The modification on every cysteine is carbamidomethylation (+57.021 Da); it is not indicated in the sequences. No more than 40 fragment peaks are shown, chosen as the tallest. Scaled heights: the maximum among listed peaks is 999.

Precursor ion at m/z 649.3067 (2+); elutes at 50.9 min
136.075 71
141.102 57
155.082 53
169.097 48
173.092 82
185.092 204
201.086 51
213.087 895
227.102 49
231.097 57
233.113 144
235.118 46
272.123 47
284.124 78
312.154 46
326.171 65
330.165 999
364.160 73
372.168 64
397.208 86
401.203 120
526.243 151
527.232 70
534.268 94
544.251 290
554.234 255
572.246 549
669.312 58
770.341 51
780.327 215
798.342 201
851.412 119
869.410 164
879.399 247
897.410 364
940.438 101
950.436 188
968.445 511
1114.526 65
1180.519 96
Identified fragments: 233.113 y2 +DV, 330.165 y3 +P, 401.203 y4 +A, 201.086 b2 +EA, 272.123 b3 +A, 572.246 b5 +YH, 798.342 b7 +PE, 897.410 b8 +V, 968.445 b9 +A, 1180.519 b11 +PD, 312.154 y3-18, 554.234 b5-18, 780.327 b7-18, 879.399 b8-18, 950.436 b9-18, 173.092 a2, 544.251 a5, 770.341 a7, 869.410 a8, 141.102 AP-28 internal, 169.097 AP internal, 185.092 PD-28 internal, 213.087 PD internal, 227.102 PE internal, 235.118 HP internal, 284.124 APD internal, 326.171 PEV internal, 364.160 HPE internal, 372.168 AYH internal, 397.208 PEVA internal, 136.075 Imm-Y
Proposed sequence: EAAYHPEVAPDV
How sure: almost certain
PTMs: none; Chemical formula: C58H84N14O20; Theoretical neutral mass: 1296.5986 Da; Error: +0.2 ppm; Matched intensity: 89%; Cleavages seen: 8 of 11; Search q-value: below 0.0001; From protein: Talin-1 (TLN1, Q9Y490); Neutral mass: 1296.599 Da; Peptide ends: one end was not made by the enzyme; Residues whose order the peaks leave open: E1-A2, Y4-H5, P6-E7

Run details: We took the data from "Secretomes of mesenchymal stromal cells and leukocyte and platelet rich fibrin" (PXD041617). The sample originates from Homo sapiens. Recorded for this sample: material: L-PRF conditioned medium; extract: conditioned medium, 3 kDa ultrafiltration. Proteolytic enzyme: trypsin. Instrument: LTQ Orbitrap Elite; fragmentation: HCD.